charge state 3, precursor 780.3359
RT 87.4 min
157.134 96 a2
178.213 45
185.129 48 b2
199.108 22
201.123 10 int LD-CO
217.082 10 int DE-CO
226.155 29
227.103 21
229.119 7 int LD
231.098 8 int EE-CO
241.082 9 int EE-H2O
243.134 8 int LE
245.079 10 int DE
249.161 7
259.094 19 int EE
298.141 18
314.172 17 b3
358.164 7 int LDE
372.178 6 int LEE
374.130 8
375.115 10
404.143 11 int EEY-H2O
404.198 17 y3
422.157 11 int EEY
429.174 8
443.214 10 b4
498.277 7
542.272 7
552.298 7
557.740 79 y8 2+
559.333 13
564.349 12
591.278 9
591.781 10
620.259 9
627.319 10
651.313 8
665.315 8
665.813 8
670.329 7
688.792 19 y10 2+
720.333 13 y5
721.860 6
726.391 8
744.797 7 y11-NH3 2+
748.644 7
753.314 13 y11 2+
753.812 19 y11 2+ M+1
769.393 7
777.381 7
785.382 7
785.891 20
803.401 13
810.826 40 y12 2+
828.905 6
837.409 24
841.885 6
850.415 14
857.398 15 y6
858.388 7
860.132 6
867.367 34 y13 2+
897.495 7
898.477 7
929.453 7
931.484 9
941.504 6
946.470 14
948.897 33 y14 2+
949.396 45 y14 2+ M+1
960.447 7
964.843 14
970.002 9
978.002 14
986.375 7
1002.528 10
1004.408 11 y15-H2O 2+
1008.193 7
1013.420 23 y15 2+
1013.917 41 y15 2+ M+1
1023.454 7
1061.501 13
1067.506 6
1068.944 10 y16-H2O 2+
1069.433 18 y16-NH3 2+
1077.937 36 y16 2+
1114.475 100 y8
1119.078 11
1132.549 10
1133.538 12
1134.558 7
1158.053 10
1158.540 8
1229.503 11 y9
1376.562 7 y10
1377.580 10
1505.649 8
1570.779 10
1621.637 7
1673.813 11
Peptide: ALEEYLDEFDPC(+57.02)HC(+57.02)RPC(+57.02)K
How sure: 0.99
Theoretical neutral mass: 2337.9817 Da; Matched intensity: 57%; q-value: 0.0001; Source protein: Complement component C7 (C7, A0A1D5Q0A8); Position in protein: 456-473; Residues the ladder does not order: A1-L2, P11-C12, C14-R15, P16-K18

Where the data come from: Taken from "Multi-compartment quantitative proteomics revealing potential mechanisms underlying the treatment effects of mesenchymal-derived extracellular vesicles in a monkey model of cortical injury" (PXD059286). The origin of the sample is Macaca mulatta. Sample details: material: depleted plasma; health: cortical injury of primary motor cortex; time: 14 days after injury (before second infusion). Digested with trypsin. The mass spectrometer used was Orbitrap Fusion Lumos, with HCD as the fragmentation method.